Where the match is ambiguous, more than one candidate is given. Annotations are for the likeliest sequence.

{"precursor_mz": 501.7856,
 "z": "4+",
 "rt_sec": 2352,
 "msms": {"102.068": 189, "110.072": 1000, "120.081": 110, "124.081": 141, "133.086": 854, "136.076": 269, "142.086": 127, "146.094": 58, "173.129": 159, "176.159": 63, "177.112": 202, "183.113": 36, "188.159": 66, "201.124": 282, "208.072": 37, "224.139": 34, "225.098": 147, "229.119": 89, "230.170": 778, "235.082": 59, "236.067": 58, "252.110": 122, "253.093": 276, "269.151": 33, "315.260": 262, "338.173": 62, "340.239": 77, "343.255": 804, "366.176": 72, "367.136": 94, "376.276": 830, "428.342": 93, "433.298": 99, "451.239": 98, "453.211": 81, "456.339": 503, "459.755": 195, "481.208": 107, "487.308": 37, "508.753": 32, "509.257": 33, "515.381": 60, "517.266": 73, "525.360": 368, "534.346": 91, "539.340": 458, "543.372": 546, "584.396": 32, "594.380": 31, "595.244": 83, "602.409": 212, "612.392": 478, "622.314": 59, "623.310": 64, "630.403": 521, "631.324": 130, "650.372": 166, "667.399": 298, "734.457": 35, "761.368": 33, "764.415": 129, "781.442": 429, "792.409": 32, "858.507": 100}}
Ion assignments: 376.276 is y1, 539.340 is y2, 667.399 is y3, 781.442 is y4, 459.755 is y5(2+), 517.266 is y6(2+), 631.324 is y8(2+), 343.255 is b1, 456.339 is b2, 543.372 is b3, 630.403 is b4, 858.507 is b6, 650.372 is y3-NH3, 764.415 is y4-NH3, 451.239 is y5-NH3(2+), 508.753 is y6-NH3(2+), 622.314 is y8-H2O(2+), 525.360 is b3-H2O, 612.392 is b4-H2O, 315.260 is a1, 428.342 is a2, 515.381 is a3, 602.409 is a4, 173.129 is internal LS-CO, 183.113 is internal LS-H2O, 201.124 is internal LS, 225.098 is internal DH-CO, 229.119 is internal LD, 252.110 is internal HN, 253.093 is internal DH, 366.176 is internal IDH, 367.136 is internal DHN, 481.208 is internal DIDH, 110.072 is immonium H, 136.076 is immonium Y, 230.170 is cleaved tag, 509.257 is y6-NH3(2+) iso1
Interpretation: (+229.16)-LLSSLDIDHNQYK(+229.16) - high, 99%
Elemental formula: C84[13C]8H148N20[15N]2O27
Theoretical neutral mass: 2003.1093 Da
Cleavages seen: 12 of 12
Neutral mass: 2003.113 Da

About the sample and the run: The sample comes from Homo sapiens. Synovial tissue lysed in SDT buffer (SDS, Tris, DTT), trypsin digestion, TMT labelling, high pH reversed-phase fractionation into fractions, LC-MS/MS on Q Exactive. Experimental condition: run type: fraction series; material: synovial tissue; mixed groups: rheumatoid arthritis pools and osteoarthritis pools; extract: high pH reversed-phase peptide fraction. The protease used was trypsin. The peptide ions were fragmented by HCD; the mass spectrometer was Q Exactive.